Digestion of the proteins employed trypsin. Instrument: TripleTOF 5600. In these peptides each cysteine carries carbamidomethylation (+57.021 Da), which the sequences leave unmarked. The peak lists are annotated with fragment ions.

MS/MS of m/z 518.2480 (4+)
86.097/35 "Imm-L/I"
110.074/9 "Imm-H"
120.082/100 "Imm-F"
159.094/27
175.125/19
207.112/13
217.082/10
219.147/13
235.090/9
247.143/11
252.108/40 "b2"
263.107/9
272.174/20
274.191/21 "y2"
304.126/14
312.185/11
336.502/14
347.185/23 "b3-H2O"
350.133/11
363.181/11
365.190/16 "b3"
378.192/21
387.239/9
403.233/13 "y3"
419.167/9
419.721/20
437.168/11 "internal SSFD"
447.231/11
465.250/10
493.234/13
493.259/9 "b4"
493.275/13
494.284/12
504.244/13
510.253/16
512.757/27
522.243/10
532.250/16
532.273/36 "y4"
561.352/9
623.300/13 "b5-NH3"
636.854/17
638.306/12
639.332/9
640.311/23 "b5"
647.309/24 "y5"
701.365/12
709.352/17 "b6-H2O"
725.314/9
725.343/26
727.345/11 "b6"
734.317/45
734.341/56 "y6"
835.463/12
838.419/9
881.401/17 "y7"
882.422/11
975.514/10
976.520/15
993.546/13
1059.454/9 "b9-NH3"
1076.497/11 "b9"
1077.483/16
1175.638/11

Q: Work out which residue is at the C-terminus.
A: Arginine, i.e. R.

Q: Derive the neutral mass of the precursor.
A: From (m/z − 1.00728) × 4 we get 2068.963 Da.

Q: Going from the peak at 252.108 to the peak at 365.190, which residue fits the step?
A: The distance between the peaks is 113.082, which fits the residue mass of leucine or isoleucine (L/I), 113.084.

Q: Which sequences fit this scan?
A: HNIQFSSFDIFSDEEVR
How sure: 0.99

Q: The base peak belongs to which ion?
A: The peak at m/z 120.082 is the ion Imm-F, which here means the immonium ion of phenylalanine.

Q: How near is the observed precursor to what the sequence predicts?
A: Against the calculated m/z of 518.2445, the error is +6.7 ppm.